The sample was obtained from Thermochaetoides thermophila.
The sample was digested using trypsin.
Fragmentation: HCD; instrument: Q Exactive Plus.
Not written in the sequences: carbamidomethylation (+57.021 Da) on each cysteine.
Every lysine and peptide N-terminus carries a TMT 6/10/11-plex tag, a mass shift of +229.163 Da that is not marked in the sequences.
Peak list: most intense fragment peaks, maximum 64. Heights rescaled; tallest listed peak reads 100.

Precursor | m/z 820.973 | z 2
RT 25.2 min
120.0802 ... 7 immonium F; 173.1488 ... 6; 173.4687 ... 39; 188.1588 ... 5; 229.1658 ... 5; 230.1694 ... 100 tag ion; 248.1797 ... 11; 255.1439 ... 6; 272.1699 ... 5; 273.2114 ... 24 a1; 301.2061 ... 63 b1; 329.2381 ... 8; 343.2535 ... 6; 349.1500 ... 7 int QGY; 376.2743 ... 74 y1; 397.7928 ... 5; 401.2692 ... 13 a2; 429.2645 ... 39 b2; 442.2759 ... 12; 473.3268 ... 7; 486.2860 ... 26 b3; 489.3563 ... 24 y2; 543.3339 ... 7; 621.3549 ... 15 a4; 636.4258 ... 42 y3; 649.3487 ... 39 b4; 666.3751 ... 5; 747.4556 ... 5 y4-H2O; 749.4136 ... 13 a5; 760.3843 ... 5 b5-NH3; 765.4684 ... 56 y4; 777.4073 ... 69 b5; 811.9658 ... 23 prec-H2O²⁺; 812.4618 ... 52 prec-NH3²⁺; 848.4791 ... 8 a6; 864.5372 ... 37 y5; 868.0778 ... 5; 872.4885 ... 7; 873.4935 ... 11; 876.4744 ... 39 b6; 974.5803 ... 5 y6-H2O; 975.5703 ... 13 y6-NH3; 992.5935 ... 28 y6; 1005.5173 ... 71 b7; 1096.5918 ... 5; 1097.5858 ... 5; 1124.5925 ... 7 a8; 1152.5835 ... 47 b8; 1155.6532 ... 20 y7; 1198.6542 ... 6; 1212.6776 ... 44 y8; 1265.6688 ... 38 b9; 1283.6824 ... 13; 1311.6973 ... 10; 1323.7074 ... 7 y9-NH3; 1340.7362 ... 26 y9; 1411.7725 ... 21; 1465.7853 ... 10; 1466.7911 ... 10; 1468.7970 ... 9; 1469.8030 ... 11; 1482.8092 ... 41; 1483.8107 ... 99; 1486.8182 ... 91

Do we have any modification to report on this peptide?
No reportable modification.

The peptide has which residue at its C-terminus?
Lysine, symbol K.

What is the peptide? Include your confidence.
AQGYQVEFLK [99%]

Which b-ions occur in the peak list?
b1, b2, b3, b4, b5, b6, b7, b8 and b9.

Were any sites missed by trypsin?
No, none.

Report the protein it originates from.
2-oxoglutarate reductase (CTHT_0028080, G0S7G7, Chaetomium thermophilum), residues 84 to 93.

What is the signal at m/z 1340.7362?
The identity of the m/z 1340.7362 peak is y9: the last 9 residues (QGYQVEFLK), charge 1+.